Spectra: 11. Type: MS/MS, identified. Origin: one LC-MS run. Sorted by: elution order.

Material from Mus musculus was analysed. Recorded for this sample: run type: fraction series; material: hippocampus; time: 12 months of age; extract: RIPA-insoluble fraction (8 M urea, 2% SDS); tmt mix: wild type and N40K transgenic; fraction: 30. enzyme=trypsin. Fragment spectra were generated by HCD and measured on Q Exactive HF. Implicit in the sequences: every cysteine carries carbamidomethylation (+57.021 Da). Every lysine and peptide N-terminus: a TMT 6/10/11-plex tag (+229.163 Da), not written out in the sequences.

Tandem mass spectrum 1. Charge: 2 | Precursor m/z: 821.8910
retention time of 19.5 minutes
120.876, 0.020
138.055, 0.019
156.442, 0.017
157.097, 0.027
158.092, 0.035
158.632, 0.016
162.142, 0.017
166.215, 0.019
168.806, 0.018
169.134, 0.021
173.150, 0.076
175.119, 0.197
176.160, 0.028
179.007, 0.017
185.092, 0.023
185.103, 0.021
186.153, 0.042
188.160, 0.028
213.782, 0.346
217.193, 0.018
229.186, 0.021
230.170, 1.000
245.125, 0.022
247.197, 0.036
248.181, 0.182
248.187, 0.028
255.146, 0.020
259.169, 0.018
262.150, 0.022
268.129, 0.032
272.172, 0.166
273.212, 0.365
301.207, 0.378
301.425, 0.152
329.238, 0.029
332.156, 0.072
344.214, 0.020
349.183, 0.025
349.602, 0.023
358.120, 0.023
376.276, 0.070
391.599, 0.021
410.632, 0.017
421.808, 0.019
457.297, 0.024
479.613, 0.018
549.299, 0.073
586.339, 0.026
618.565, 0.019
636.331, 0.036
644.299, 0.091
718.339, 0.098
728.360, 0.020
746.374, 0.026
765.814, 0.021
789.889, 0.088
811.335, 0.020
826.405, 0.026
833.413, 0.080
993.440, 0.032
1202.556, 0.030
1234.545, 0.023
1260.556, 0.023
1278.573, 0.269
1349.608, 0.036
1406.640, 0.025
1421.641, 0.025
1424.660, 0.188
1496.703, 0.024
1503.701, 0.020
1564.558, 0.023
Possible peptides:
1) APSTCGGM[Oxidation]SVTSSR | high
Bond coverage: 8 of 13
Ion assignments: 158.09 is y1-NH3 | 175.12 is y1 | 230.17 is whole tag | 245.13 is y2-NH3 | 262.15 is y2 | 273.21 is a1 | 301.21 is b1 | 332.16 is y3-NH3 | 349.18 is y3 | 457.30 is a3 | 549.30 is y5 | 586.34 is b4 | 636.33 is y6 | 728.36 is b5-H2O | 746.37 is b5 | 789.89 is precursor-CH4SO²⁺ | 833.41 is y9-CH4SO | 993.44 is y10-CH4SO | 1278.57 is y13-CH4SO

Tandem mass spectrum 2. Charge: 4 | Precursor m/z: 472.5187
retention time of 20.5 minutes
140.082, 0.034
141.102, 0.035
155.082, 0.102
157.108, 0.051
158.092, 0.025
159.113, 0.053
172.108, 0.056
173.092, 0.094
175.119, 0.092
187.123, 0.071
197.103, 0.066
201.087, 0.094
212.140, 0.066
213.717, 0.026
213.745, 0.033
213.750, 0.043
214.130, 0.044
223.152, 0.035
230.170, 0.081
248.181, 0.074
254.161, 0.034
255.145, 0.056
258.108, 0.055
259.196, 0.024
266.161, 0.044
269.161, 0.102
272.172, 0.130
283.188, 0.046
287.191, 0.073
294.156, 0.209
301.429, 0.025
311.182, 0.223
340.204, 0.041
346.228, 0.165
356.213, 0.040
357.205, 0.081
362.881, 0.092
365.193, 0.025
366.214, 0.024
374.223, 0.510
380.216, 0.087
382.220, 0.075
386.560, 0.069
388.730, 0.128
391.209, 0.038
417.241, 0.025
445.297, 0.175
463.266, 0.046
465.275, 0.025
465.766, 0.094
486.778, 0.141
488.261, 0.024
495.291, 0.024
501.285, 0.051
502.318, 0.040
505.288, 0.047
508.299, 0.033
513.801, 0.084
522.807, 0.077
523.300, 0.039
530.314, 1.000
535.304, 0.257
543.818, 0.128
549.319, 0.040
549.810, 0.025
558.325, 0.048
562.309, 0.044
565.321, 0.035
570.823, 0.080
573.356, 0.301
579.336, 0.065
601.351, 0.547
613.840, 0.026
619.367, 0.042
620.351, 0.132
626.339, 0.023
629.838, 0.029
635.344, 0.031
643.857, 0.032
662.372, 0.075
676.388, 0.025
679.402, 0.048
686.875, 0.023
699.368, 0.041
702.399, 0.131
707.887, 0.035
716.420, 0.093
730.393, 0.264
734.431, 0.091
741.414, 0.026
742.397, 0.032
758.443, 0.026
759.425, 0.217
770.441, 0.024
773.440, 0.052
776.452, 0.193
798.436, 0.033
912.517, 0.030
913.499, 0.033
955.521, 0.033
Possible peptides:
1) GSVGAEAPGRPPGPRPR | high
Bond coverage: 12 of 16
Ion assignments: 155.08 is int. PG | 157.11 is y1-H2O | 158.09 is y1-NH3 | 173.09 is int. AE-CO | 175.12 is y1 | 201.09 is int. AE | 214.13 is int. GR | 230.17 is whole tag | 254.16 is y2-H2O | 255.15 is y2-NH3 | 258.11 is int. GAE | 259.20 is a1 | 272.17 is y2 | 287.19 is b1 | 311.18 is int. PGR | 340.20 is y6²⁺ | 346.23 is a2 | 356.21 is b2-H2O | 362.88 is y10³⁺ | 374.22 is b2 | 380.22 is y7-NH3²⁺ | 382.22 is int. APGR | 386.56 is y11³⁺ | 388.73 is y7²⁺ | 445.30 is a3 | 486.78 is y9-NH3²⁺ | 495.29 is y9²⁺ | 502.32 is a4 | 505.29 is y15³⁺ | 508.30 is y4-NH3 | 530.31 is b4 | 535.30 is y10-NH3²⁺ | 543.82 is y10²⁺ | 562.31 is int. PGRPPG | 565.32 is y5-NH3 | 570.82 is y11-NH3²⁺ | 573.36 is a5 | 579.34 is y11²⁺ | 601.35 is b5 | 635.34 is y12-NH3²⁺ | 643.86 is y12²⁺ | 662.37 is y6-NH3 | 679.40 is y6 | 699.37 is y14-NH3²⁺ | 702.40 is a6 | 707.89 is y14²⁺ | 730.39 is b6 | 759.43 is y7-NH3 | 776.45 is y7

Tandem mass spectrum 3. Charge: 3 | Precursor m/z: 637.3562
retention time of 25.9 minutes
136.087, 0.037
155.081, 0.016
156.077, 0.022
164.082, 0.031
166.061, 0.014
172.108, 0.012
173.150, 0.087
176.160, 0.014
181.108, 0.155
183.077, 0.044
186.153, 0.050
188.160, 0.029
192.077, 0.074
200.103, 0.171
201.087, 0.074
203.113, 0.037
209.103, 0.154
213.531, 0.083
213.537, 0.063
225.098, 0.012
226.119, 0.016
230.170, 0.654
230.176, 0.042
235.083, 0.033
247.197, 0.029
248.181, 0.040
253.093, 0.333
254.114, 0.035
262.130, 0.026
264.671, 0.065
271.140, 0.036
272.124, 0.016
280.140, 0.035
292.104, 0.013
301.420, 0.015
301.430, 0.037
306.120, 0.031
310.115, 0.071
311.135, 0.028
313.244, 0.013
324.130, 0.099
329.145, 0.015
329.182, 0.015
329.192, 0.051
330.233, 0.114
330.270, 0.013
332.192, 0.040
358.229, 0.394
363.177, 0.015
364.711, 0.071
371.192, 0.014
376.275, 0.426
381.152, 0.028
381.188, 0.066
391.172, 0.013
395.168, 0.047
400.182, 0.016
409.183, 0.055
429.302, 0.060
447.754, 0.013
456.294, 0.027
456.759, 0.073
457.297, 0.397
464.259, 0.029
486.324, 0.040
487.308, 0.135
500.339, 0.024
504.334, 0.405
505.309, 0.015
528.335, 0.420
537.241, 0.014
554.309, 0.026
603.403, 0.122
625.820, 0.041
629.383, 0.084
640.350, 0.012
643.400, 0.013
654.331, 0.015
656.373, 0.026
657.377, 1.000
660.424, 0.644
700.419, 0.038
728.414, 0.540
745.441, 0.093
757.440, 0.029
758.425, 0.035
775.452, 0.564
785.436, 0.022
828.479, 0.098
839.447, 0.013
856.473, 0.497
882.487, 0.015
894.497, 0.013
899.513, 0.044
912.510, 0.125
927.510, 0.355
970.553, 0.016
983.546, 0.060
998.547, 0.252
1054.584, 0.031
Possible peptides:
1) QVAEAQAAHDGVQK | high
Bond coverage: 13 of 13
Ion assignments: 172.11 is int. AQ-CO | 181.11 is int. AH-CO | 183.08 is int. AE-H2O | 200.10 is int. AQ | 201.09 is int. AE | 209.10 is int. AH | 225.10 is int. HD-CO | 230.17 is whole tag | 253.09 is int. HD | 254.11 is int. AEA-H2O | 271.14 is int. AQA | 272.12 is int. AEA | 280.14 is int. AAH | 310.12 is int. HDG | 311.14 is int. EAQ-H2O | 324.13 is int. AHD | 329.15 is int. EAQ | 330.23 is a1 | 358.23 is b1 | 371.19 is int. VAEA | 376.28 is y1 | 381.15 is int. AHDG | 395.17 is int. AAHD | 400.18 is int. AEAQ | 409.18 is int. HDGV | 429.30 is a2 | 447.75 is y6-H2O²⁺ | 456.76 is y6²⁺ | 457.30 is b2 | 486.32 is y2-H2O | 487.31 is y2-NH3 | 500.34 is a3 | 504.33 is y2 | 528.34 is b3 | 603.40 is y3 | 625.82 is b10²⁺ | 629.38 is a4 | 640.35 is b4-NH3 | 643.40 is y4-NH3 | 654.33 is b11²⁺ | 657.38 is b4 | 660.42 is y4 | 700.42 is a5 | 728.41 is b5 | 757.44 is y5-H2O | 758.43 is y5-NH3 | 775.45 is y5 | 828.48 is a6 | 839.45 is b6-NH3 | 856.47 is b6 | 894.50 is y6-H2O | 899.51 is a7 | 912.51 is y6 | 927.51 is b7 | 970.55 is a8 | 983.55 is y7 | 998.55 is b8 | 1054.58 is y8

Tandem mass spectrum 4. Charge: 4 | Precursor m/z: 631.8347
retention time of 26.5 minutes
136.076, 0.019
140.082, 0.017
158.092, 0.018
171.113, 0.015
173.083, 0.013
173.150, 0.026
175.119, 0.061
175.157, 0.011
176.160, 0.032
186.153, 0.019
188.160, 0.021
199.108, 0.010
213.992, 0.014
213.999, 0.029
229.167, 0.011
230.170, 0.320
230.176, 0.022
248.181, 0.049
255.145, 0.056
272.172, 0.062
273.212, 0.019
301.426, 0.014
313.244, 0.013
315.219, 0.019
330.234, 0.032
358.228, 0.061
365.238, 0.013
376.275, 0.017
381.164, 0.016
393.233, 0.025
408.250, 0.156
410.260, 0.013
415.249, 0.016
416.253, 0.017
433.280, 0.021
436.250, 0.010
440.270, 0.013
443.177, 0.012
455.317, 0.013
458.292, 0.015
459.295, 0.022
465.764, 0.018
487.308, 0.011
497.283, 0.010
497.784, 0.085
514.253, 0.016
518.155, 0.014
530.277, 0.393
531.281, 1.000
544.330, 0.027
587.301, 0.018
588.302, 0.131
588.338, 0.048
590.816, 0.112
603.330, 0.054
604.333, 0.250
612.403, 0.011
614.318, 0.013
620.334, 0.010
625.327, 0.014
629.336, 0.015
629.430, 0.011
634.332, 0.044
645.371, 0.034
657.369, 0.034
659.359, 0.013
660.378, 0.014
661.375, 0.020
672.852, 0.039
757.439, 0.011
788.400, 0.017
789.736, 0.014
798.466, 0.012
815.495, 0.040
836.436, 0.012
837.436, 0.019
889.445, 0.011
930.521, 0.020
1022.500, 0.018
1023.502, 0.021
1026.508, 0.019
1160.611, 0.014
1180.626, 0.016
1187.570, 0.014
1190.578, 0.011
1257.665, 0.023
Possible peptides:
1) YKEDADSPTEDGEKPR | high
Bond coverage: 11 of 15
Ion assignments: 136.08 is immonium Y | 158.09 is y1-NH3 | 175.12 is y1 | 230.17 is whole tag | 255.15 is y2-NH3 | 272.17 is y2 | 315.22 is y3²⁺ | 365.24 is a1 | 393.23 is b1 | 408.25 is y5²⁺ | 440.27 is b3²⁺ | 443.18 is int. PTED | 465.76 is y6²⁺ | 497.78 is b4²⁺ | 544.33 is int. GEK | 590.82 is b6²⁺ | 612.40 is y3-NH3 | 620.33 is y9-H2O²⁺ | 625.33 is b7-H2O²⁺ | 629.34 is y9²⁺ | 629.43 is y3 | 634.33 is b7²⁺ | 659.36 is int. DGEK | 672.85 is y10²⁺ | 798.47 is y5-NH3 | 815.50 is y5 | 930.52 is y6 | 1160.61 is y8 | 1180.63 is b6 | 1257.67 is y9

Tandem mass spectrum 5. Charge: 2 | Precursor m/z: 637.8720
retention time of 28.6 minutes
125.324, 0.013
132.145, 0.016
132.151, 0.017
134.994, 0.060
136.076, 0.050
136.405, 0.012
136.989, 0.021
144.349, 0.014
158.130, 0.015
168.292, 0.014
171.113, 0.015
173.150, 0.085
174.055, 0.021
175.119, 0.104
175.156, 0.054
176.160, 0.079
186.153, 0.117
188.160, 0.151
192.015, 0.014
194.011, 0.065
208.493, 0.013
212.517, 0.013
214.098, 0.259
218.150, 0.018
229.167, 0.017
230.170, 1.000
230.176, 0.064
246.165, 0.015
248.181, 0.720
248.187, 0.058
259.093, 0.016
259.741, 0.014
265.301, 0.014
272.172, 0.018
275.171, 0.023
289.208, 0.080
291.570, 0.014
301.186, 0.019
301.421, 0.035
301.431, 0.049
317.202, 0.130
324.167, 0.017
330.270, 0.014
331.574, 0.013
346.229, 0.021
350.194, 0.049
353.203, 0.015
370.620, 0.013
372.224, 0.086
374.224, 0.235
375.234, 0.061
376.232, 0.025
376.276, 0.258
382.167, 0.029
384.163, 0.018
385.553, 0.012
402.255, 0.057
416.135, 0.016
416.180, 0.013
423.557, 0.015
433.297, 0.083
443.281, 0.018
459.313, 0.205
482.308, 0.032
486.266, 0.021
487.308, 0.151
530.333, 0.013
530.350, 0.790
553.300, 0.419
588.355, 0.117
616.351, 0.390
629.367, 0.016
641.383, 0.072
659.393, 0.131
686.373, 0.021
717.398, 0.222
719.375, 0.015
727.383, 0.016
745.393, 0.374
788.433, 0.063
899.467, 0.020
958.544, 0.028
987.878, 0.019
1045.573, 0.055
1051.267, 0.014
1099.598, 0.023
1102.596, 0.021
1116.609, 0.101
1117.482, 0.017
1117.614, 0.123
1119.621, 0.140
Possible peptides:
1) SGLEEPGK | high
Bond coverage: 7 of 7
Ion assignments: 230.17 is whole tag | 289.21 is a1 | 317.20 is b1 | 346.23 is a2 | 374.22 is b2 | 376.28 is y1 | 433.30 is y2 | 459.31 is a3 | 487.31 is b3 | 530.35 is y3 | 588.36 is a4 | 616.35 is b4 | 641.38 is y4-H2O | 659.39 is y4 | 717.40 is a5 | 727.38 is b5-H2O | 745.39 is b5 | 788.43 is y5 | 899.47 is b7 | 958.54 is y7

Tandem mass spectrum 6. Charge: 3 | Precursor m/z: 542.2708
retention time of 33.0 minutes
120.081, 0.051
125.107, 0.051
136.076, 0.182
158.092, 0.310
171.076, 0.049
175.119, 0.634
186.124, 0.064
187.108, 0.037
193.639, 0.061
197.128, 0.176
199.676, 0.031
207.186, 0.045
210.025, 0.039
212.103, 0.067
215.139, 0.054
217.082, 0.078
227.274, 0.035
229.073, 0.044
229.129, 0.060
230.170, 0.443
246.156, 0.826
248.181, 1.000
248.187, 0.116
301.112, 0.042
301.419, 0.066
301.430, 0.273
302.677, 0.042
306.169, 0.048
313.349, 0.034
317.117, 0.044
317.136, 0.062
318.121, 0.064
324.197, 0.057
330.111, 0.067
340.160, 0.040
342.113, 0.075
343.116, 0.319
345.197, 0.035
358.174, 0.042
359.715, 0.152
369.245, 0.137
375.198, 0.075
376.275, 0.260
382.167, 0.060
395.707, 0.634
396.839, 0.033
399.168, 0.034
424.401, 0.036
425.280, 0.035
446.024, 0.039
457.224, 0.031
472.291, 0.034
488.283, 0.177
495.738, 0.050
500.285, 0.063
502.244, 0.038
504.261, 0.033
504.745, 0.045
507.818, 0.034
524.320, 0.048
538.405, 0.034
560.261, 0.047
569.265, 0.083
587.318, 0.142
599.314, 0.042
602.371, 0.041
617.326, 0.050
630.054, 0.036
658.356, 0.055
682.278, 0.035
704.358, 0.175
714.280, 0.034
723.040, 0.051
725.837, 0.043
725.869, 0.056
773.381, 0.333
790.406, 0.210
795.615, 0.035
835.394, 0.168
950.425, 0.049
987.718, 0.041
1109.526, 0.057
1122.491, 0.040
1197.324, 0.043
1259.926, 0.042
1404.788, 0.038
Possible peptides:
1) RMSADMSEIEAR | high
Bond coverage: 10 of 11
Ion assignments: 158.09 is y1-NH3 | 175.12 is y1 | 193.64 is b1²⁺ | 217.08 is int. SE | 229.13 is y2-NH3 | 230.17 is whole tag | 246.16 is y2 | 302.68 is b3²⁺ | 358.17 is y3-NH3 | 375.20 is y3 | 395.71 is b5²⁺ | 488.28 is y4 | 495.74 is b7-H2O²⁺ | 500.29 is b2-NH3 | 504.75 is b7²⁺ | 560.26 is b8-H2O²⁺ | 569.27 is b8²⁺ | 587.32 is b3-NH3 | 599.31 is y5-H2O | 617.33 is y5 | 658.36 is b4-NH3 | 704.36 is y6 | 773.38 is b5-NH3 | 790.41 is b5 | 835.39 is y7 | 950.43 is y8

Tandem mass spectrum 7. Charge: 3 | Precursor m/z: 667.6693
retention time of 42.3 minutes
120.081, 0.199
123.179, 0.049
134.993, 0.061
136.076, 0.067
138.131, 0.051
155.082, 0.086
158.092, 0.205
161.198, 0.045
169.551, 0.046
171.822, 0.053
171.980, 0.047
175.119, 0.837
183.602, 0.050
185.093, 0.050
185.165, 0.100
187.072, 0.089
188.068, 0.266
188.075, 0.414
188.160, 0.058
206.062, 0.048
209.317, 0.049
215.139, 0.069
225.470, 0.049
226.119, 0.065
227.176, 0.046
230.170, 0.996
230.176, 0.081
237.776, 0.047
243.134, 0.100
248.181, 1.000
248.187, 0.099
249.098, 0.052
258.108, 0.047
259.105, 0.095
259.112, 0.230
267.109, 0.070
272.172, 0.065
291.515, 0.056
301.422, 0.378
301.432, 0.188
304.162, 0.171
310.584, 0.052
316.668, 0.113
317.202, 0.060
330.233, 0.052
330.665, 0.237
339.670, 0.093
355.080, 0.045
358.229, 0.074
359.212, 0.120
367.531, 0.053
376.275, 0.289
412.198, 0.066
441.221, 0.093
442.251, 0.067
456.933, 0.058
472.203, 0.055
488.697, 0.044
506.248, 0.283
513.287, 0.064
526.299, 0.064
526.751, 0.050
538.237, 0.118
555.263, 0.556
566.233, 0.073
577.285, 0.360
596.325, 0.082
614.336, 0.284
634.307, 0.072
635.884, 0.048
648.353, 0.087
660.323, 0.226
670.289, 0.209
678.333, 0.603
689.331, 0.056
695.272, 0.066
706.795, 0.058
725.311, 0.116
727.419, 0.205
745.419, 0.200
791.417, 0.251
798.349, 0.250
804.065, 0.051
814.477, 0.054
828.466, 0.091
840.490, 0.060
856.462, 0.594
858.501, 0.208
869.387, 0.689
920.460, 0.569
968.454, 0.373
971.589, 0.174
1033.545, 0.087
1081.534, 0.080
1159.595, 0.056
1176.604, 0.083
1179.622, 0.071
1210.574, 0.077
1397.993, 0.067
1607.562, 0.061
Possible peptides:
1) EM[Oxidation]ATIELVAQDNHER | high
Bond coverage: 14 of 14
Ion assignments: 158.09 is y1-NH3 | 175.12 is y1 | 230.17 is whole tag | 304.16 is y2 | 359.21 is b1 | 441.22 is y3 | 442.25 is b2-CH4SO | 506.25 is b2 | 513.29 is b3-CH4SO | 538.24 is y4-NH3 | 555.26 is y4 | 577.29 is b3 | 614.34 is b4-CH4SO | 660.32 is b4-H2O | 670.29 is y5 | 678.33 is b4 | 727.42 is b5-CH4SO | 791.42 is b5 | 798.35 is y6 | 856.46 is b6-CH4SO | 869.39 is y7 | 920.46 is b6 | 968.45 is y8 | 1033.55 is b7 | 1081.53 is y9 | 1210.57 is y10

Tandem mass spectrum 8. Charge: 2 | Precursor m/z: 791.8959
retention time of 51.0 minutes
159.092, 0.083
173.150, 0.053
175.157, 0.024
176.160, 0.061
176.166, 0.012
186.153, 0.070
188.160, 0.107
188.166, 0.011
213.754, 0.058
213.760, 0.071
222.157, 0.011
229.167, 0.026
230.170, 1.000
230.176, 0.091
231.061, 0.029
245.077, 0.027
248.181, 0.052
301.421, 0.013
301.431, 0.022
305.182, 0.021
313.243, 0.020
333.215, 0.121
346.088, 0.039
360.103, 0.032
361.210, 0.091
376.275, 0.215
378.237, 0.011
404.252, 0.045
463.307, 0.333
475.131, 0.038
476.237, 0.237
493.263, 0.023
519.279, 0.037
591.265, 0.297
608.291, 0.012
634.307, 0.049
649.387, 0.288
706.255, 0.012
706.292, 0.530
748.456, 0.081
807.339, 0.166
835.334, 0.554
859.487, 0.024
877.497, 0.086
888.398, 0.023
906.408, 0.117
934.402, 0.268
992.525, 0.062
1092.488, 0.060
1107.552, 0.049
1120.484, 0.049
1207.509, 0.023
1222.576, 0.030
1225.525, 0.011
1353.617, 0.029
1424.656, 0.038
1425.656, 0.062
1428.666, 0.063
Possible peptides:
1) MDDDEVWSK | high
Bond coverage: 8 of 8
Ion assignments: 159.09 is immonium W | 230.17 is whole tag | 231.06 is int. DD | 245.08 is int. DE | 333.22 is a1 | 346.09 is int. DDD | 360.10 is int. DDE | 361.21 is b1 | 376.28 is y1 | 463.31 is y2 | 475.13 is int. DDDE | 476.24 is b2 | 591.27 is b3 | 649.39 is y3 | 706.29 is b4 | 748.46 is y4 | 807.34 is a5 | 835.33 is b5 | 859.49 is y5-H2O | 877.50 is y5 | 906.41 is a6 | 934.40 is b6 | 992.53 is y6 | 1092.49 is a7 | 1107.55 is y7 | 1120.48 is b7 | 1207.51 is b8 | 1222.58 is y8

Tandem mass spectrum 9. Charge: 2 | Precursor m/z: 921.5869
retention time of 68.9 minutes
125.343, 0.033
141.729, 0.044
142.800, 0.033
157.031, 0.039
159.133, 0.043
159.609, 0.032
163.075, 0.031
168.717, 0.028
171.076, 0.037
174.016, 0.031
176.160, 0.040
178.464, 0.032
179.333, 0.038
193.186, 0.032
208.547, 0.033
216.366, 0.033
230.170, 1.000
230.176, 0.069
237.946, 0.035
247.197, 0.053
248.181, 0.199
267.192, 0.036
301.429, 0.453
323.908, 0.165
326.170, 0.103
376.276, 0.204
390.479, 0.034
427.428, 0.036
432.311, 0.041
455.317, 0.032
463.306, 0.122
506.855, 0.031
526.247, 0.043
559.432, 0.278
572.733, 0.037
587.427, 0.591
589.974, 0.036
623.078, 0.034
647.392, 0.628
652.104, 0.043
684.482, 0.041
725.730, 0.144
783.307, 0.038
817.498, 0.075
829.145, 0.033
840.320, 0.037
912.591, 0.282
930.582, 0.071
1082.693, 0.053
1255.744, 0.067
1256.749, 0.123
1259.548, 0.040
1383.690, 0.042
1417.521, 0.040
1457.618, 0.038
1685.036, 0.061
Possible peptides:
1) KPLDIGLPSSK | high
Bond coverage: 8 of 10
Ion assignments: 230.17 is whole tag | 326.17 is int. PLD | 376.28 is y1 | 463.31 is y2 | 559.43 is a1 | 587.43 is b1 | 647.39 is y4 | 684.48 is b2 | 817.50 is y6 | 912.59 is b4 | 930.58 is y7 | 1082.69 is b6 | 1255.74 is y10

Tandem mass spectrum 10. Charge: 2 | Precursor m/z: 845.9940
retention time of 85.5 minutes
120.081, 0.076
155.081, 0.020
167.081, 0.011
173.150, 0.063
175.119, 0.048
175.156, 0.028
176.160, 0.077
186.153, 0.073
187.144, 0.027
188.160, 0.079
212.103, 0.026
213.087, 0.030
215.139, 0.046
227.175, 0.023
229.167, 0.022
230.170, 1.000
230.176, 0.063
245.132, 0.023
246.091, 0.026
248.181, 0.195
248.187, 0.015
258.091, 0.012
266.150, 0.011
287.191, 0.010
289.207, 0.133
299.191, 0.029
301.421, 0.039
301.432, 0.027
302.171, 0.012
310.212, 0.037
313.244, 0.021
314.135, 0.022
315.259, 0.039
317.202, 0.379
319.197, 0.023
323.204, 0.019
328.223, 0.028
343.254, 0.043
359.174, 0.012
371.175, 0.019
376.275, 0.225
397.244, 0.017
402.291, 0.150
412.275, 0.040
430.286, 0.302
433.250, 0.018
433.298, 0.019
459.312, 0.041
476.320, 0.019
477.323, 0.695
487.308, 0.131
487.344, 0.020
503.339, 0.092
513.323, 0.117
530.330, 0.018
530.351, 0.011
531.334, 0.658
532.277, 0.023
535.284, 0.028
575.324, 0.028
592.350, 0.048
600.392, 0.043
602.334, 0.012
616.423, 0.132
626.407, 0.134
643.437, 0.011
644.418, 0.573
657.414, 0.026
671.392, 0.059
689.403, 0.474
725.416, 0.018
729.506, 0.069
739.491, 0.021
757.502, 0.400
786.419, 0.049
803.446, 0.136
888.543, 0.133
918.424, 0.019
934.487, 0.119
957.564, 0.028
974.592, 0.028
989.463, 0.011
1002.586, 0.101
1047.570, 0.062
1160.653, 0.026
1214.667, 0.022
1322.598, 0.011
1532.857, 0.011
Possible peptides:
1) SLTLLMNPDTK | high
Bond coverage: 10 of 10
Ion assignments: 187.14 is int. LT-CO | 212.10 is int. NP | 213.09 is int. PD | 215.14 is int. LT | 227.18 is int. LL | 230.17 is whole tag | 245.13 is int. LM | 246.09 is int. MN | 289.21 is a1 | 310.21 is int. LTL-H2O | 314.14 is int. PDT | 317.20 is b1 | 328.22 is int. LTL | 359.17 is int. LMN | 376.28 is y1 | 402.29 is a2 | 412.28 is b2-H2O | 430.29 is b2 | 459.31 is y2-H2O | 477.32 is y2 | 503.34 is a3 | 513.32 is b3-H2O | 531.33 is b3 | 575.32 is y3-NH3 | 592.35 is y3 | 616.42 is a4 | 626.41 is b4-H2O | 644.42 is b4 | 671.39 is y4-H2O | 689.40 is y4 | 729.51 is a5 | 739.49 is b5-H2O | 757.50 is b5 | 786.42 is y5-NH3 | 803.45 is y5 | 888.54 is b6 | 934.49 is y6 | 974.59 is a7 | 1002.59 is b7 | 1047.57 is y7 | 1160.65 is y8 | 1214.67 is b9

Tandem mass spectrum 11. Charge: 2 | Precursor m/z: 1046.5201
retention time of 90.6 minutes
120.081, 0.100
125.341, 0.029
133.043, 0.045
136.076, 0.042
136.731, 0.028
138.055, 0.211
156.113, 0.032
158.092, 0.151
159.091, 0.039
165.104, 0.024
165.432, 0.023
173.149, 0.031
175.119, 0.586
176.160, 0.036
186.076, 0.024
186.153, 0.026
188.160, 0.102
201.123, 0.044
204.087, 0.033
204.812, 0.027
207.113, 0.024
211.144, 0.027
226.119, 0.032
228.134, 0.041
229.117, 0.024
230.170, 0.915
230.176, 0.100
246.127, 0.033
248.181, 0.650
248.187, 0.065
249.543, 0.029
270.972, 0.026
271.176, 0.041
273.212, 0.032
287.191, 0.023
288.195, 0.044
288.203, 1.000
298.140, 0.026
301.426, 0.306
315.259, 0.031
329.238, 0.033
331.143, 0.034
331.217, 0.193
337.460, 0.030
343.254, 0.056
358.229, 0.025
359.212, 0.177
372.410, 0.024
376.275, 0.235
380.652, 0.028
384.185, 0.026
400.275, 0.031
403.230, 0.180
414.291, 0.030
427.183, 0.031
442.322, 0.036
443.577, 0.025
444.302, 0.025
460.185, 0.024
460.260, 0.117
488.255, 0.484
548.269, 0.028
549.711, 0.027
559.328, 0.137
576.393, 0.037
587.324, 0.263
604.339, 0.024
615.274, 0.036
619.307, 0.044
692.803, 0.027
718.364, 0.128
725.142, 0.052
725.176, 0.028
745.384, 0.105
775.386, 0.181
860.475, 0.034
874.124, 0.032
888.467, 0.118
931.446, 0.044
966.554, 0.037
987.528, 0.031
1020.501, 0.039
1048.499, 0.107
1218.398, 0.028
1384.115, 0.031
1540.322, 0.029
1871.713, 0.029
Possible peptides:
1) EEVMGLCIGELNDDIR | high
Bond coverage: 12 of 15
Ion assignments: 133.04 is immonium C(cam) | 158.09 is y1-NH3 | 175.12 is y1 | 201.12 is int. EV-CO | 228.13 is int. LN | 229.12 is int. EV | 230.17 is whole tag | 271.18 is y2-NH3 | 288.20 is y2 | 331.14 is int. GLC | 331.22 is a1 | 359.21 is b1 | 403.23 is y3 | 460.19 is int. CIGE | 460.26 is a2 | 488.26 is b2 | 559.33 is a3 | 587.32 is b3 | 615.27 is y5-NH3 | 718.36 is b4 | 745.38 is y6 | 775.39 is b5 | 860.48 is a6 | 888.47 is b6 | 931.45 is y8 | 1020.50 is a7 | 1048.50 is b7